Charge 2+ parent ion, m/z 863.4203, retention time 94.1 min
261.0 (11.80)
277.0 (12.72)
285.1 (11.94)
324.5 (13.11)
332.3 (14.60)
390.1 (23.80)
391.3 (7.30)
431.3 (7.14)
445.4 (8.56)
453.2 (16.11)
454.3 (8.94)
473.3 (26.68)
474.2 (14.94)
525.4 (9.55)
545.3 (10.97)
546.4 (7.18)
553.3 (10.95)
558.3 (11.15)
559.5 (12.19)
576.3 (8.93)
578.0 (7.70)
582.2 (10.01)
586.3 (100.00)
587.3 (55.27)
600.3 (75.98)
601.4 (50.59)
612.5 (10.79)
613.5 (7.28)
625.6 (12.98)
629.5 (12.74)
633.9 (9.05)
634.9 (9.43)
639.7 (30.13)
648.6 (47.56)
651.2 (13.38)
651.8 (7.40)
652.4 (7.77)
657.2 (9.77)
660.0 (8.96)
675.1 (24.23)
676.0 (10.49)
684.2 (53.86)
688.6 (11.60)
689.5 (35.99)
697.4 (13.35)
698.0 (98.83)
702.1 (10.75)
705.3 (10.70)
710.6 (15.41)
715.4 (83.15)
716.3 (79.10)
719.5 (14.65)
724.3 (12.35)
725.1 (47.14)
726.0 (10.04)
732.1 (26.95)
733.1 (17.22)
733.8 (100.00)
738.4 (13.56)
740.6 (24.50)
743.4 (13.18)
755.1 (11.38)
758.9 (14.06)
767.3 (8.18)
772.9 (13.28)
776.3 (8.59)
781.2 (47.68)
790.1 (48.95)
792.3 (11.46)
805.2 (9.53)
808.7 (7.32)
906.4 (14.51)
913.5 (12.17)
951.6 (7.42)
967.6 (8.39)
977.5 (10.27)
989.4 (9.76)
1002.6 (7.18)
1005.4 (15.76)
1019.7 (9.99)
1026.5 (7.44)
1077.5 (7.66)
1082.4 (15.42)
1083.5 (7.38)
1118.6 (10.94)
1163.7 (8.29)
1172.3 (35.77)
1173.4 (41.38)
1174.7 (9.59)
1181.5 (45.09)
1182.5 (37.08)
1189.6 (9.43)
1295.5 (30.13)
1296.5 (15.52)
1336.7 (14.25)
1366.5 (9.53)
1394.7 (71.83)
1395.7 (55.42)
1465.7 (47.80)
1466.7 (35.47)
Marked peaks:
ion	m/z
y2	261.0
y3	332.3
y4	431.3
y5	545.3
y11	1173.4
y12	1336.7
b2	277.0
b3	390.1
b4	553.3
b6	738.4
b9	1082.4
b10	1181.5
b11	1295.5
b12	1394.7
b12++	698.0
b13	1465.7
a5	582.2
y14++ or b14++	790.1
b9 M+1	1083.5
b10 M+1	1182.5
b11 M+1	1296.5
b12 M+1	1395.7
b13 M+1	1466.7
ID: FELYGKNDDVNVALE (confidence 99%)
Mods: none
Calculated monoisotopic mass: 1724.8257 Da
Precursor mass error: +0.2 ppm
Share of listed intensity explained: 30%
Protein's organism: Schizosaccharomyces pombe
Residues the ladder does not order: F1-E2, G5-K6, N7-D9, L14-E15

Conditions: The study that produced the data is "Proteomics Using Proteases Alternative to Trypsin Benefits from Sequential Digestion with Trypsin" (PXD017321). The biological source of the sample is Schizosaccharomyces pombe OY26. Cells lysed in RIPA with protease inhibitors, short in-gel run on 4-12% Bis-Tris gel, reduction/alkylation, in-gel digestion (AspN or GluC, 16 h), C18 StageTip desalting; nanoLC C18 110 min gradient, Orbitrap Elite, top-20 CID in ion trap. Sample details: strain: oy26; material: whole cell lysate; extract: in-gel digest with GluC. Peptides were produced with Glu-C as the protease. MS2 spectra: CID, acquired on LTQ Orbitrap Elite. Expect fragment mass errors of up to 0.5 m/z.